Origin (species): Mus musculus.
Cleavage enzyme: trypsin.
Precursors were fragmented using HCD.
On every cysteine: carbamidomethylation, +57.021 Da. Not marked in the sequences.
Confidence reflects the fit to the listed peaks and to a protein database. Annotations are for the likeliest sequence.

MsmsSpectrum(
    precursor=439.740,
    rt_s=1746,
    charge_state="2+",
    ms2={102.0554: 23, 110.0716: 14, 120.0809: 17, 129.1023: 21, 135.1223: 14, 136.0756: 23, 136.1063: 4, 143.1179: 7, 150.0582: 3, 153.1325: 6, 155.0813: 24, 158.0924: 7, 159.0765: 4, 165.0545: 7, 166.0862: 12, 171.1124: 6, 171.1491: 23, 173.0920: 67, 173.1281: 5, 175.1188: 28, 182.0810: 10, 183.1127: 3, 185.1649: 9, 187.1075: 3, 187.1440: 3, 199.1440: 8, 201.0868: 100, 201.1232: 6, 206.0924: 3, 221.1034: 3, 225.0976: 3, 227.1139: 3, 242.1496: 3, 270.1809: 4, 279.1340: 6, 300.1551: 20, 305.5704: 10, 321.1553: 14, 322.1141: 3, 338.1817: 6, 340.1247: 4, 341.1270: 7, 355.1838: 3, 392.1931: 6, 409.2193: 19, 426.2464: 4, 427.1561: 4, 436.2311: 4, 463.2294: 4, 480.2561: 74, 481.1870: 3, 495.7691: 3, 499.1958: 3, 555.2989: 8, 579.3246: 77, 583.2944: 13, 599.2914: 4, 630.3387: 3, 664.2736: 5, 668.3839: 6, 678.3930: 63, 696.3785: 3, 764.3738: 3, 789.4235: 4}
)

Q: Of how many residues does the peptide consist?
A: Residues: 8.

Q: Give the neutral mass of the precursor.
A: Mass (neutral) 877.465 Da, computed as (m/z − 1.00728) × 2.

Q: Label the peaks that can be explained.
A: 102.0554 is imm(E); 120.0809 is imm(F); 143.1179 is internal VA-28; 159.0765 is internal AS; 166.0862 is y1; 171.1124 is internal VA; 171.1491 is internal VV-28; 173.0920 is a2; 199.1440 is internal VV; 201.0868 is b2; 270.1809 is internal VVA; 300.1551 is b3; 392.1931 is y3-17; 409.2193 is y3; 463.2294 is y4-17; 480.2561 is y4; 579.3246 is y5; 678.3930 is y6; 789.4235 is y7-18

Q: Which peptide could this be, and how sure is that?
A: AEVVASRF (confidence 99%)

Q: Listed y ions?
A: y1, y3, y4, y5 and y6.